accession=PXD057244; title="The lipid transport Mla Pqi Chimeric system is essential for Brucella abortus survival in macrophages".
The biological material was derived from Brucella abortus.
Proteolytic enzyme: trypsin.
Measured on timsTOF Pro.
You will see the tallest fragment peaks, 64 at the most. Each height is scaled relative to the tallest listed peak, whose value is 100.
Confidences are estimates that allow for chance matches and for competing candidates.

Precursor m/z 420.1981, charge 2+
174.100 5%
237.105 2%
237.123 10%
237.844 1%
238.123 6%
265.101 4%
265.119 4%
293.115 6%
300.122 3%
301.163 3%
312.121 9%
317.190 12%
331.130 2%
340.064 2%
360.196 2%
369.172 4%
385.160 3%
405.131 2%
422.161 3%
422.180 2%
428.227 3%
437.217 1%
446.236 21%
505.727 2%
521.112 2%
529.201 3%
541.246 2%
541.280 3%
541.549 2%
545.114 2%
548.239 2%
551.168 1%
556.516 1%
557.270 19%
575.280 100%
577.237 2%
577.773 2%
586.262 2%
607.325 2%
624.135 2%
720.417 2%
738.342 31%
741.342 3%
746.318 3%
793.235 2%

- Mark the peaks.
  y3 +AAR 317.19, y4 +E 446.24, y5 +E 575.28, y6 +Y 738.34, b2 +TY 265.12, y4-H2O 428.23, y5-H2O 557.27, a2 237.12, int. YE 293.12

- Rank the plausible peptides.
  - TYEEAAR	99%

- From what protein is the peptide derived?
  Small ribosomal subunit protein uS4 (rpsD, Q57DS5), residues 73 to 79.